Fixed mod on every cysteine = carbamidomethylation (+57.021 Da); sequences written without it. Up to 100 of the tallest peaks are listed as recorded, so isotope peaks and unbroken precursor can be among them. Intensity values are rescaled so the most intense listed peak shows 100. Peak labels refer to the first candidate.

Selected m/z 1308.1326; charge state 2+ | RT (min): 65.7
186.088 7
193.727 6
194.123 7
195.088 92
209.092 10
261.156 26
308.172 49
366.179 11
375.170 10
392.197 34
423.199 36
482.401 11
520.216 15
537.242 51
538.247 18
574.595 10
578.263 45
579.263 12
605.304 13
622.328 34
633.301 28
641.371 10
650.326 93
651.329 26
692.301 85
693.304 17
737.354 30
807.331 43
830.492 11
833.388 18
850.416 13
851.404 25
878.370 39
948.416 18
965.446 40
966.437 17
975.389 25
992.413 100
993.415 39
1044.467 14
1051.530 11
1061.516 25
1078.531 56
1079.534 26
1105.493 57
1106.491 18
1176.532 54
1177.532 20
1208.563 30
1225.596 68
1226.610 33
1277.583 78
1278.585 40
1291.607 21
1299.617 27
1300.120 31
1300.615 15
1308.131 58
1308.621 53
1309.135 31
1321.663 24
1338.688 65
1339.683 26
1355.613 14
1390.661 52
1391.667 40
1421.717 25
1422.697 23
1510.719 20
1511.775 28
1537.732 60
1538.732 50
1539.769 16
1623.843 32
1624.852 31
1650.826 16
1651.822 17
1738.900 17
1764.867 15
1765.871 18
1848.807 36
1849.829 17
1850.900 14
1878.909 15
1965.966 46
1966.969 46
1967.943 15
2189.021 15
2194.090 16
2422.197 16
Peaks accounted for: 261.156: y2, 392.197: y3, 578.263: y5, 692.301: y6, 807.331: y7, 878.370: y8, 992.413: y9, 1105.493: y10, 1176.532: y11, 1277.583: y12, 1390.661: y13, 1537.732: y14, 1650.826: y15, 1764.867: y16, 1878.909: y17, 195.088: b2, 308.172: b3, 423.199: b4, 537.242: b5, 650.326: b6, 737.354: b7, 851.404: b8, 965.446: b9, 1078.531: b10, 1225.596: b11, 1338.688: b12, 1623.843: b15, 375.170: y3-NH3, 975.389: y9-NH3, 520.216: b5-NH3, 633.301: b6-NH3, 833.388: b8-H2O, 948.416: b9-NH3, 1208.563: b11-NH3, 1321.663: b12-NH3, 1421.717: b13-H2O, 1422.697: b13-NH3, 622.328: a6, 1299.617: precursor-NH3++, 1308.131: precursor++, 186.088: NA internal, 366.179: HLD internal, 538.247: b5 isotope, 579.263: y5 isotope, 651.329: b6 isotope, 693.304: y6 isotope, 993.415: y9 isotope, 1079.534: b10 isotope, 1106.491: y10 isotope, 1177.532: y11 isotope, 1226.610: b11 isotope, 1278.585: y12 isotope, 1300.120: precursor-NH3++ isotope, 1300.615: precursor-NH3++ 2nd isotope, 1339.683: b12 isotope, 1391.667: y13 isotope, 1538.732: y14 isotope, 1624.852: b15 isotope, 1651.822: y15 isotope, 1765.871: y16 isotope
Candidate sequences: {"GHLDNISNNLFLTAINADNGEMNK": "confident, 99%"}
Modified residues: none
Monoisotopic mass: 2614.2446 Da
Precursor neutral mass: 2614.251 Da
Order taken from the database: G1-H2, G20-E21, N23-K24

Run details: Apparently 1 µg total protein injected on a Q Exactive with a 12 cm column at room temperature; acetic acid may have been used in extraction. The digest was prepared with trypsin. Fragmentation was done with HCD.